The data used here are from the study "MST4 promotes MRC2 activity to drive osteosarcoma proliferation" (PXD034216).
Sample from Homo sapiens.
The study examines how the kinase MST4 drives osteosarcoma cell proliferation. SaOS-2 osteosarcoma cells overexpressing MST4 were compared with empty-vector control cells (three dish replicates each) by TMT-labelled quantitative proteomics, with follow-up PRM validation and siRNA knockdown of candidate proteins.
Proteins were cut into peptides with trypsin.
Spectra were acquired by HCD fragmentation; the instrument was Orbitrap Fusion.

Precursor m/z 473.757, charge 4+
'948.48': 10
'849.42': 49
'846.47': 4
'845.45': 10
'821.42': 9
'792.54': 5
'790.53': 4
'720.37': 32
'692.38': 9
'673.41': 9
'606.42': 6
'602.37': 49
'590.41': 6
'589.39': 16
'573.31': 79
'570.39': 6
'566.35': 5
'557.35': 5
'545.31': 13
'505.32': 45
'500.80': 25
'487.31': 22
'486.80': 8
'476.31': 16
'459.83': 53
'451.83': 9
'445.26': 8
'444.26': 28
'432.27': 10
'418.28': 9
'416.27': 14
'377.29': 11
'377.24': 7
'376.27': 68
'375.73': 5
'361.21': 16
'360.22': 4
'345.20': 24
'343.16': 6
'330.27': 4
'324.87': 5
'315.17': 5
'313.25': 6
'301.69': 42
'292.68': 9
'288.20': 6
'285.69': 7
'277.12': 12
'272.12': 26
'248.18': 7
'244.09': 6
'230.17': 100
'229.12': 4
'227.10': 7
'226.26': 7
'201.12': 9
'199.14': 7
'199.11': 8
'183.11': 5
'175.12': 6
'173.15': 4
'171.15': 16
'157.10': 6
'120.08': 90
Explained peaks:
  230.17 cleaved tag
  120.08 F immonium
  573.31 b3
  376.27 y1
  602.37 y3
  849.42 b5
  505.32 y2
  301.69 y3 2+
  720.37 b4
  444.26 b2
  272.12 VGD internal
  345.20 b1
  487.31 y2-H2O
  171.15 VV-CO internal
  416.27 a2
  545.31 a3
  277.12 EF internal
  948.48 b6
  845.45 y6
  673.41 y4
  692.38 a4
  821.42 a5
  201.12 VE-CO internal
  292.68 y3-H2O 2+
  199.11 PE-CO internal
  199.14 VV internal
  227.10 PE internal
  244.09 GDA internal
  343.16 VGDA internal
  157.10 VG internal
  229.12 VE internal
Putative peptide: [TMT6plex]-DVEFEVVGDAPEK[TMT6plex]
Chance of being right: 99%
Other contenders: -
Modifications: a TMT 6/10/11-plex tag on the N-terminus and a TMT 6/10/11-plex tag on K13; Elemental formula: C79[13C]8H136N16[15N]2O28; Matched intensity: 73%; Backbone bonds with an ion: 11 of 12; Protein: SUMO-activating enzyme subunit 2 (UBA2, Q9UBT2); Organism: Homo sapiens; Residues whose order the peaks leave open: G8-D9